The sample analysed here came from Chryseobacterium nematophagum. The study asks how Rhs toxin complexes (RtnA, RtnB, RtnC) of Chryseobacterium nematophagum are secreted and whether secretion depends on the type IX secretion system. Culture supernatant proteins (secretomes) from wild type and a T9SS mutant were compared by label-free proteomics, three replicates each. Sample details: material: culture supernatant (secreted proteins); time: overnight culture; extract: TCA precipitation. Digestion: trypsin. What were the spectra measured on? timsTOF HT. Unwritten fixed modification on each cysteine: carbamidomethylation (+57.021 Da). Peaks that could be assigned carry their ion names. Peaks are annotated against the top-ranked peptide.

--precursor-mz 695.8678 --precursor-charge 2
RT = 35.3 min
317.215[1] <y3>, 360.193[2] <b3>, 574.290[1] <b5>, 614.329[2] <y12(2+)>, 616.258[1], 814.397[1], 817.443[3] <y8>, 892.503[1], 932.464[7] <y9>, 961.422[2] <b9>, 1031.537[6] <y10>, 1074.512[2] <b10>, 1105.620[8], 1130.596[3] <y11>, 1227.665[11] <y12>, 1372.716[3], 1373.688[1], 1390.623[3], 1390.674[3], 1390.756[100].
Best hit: YPVVDSEGNIIGK, 0.99
Elemental formula: C62H99N15O21
Mass error: +5.1 ppm
Bonds covered: 7 of 12
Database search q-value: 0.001
From protein: Aminomethyltransferase (gcvT, A0A3M7LE30)
Location: 297-309
Measured neutral mass: 1389.721 Da